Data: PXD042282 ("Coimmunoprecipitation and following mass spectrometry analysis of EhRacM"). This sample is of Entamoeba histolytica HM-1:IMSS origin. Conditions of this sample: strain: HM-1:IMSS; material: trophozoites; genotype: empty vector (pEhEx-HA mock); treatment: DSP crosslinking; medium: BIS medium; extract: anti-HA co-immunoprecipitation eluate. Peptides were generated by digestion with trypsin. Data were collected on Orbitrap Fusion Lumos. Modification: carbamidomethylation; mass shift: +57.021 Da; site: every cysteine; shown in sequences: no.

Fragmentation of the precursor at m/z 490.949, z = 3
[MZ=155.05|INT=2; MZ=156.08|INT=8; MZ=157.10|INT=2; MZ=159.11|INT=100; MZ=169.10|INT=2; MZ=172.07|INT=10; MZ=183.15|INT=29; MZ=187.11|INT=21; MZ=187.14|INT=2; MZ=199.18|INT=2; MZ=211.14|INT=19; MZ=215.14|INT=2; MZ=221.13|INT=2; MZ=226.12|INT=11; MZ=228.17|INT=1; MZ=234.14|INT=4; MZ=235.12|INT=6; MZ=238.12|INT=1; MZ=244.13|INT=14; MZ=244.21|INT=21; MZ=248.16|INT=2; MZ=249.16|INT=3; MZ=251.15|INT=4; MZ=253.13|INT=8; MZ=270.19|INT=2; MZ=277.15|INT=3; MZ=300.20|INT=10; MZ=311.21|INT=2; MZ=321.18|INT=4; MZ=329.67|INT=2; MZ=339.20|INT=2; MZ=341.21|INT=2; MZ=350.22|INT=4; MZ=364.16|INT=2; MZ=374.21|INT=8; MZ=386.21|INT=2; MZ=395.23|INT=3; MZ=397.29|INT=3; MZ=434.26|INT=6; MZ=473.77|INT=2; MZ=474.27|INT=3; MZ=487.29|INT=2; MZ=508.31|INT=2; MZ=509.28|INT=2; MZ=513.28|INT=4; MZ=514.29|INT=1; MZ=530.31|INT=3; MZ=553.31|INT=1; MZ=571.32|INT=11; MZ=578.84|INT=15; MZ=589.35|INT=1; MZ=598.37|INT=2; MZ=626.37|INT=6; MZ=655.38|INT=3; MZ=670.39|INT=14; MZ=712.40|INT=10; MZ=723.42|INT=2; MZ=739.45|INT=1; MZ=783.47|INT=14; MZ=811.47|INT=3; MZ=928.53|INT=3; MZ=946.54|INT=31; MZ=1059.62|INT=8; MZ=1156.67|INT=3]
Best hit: SVGAPLYIVHLSSK (high, 99%)
Share of listed intensity explained: 72%
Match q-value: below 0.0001
Neutral mass: 1469.825 Da
Peaks accounted for: y2 = 234.14, y3 = 321.18, y4 = 434.26, y5 = 571.32, y6 = 670.39, y7 = 783.47, y8 = 946.54, y8²⁺ = 473.77, y9 = 1059.62, y9²⁺ = 530.31, y10 = 1156.67, y10²⁺ = 578.84, b2 = 187.11, b3 = 244.13, y5-H2O = 553.31, y5-H2O²⁺ = 277.15, y8-H2O = 928.53, b2-H2O = 169.10, b3-H2O = 226.12, a2 = 159.11, int(VG) = 157.10, int(PL-CO) = 183.15, int(PL) = 211.14, int(HL) = 251.15, int(GAPL) = 339.20, int(IVH) = 350.22, int(PLY) = 374.21, int(PLYI) = 487.29, int(YIVH) = 513.28, int(PLYIVH) = 723.42
Another precursor seems to contribute: GNVGFIFTK, charge 2, m/z 491.77; its peaks: b2 = 172.07, y2 = 248.16, y3 = 395.23, y4 = 508.31, y5 = 655.38, y6 = 712.40, y7 = 811.47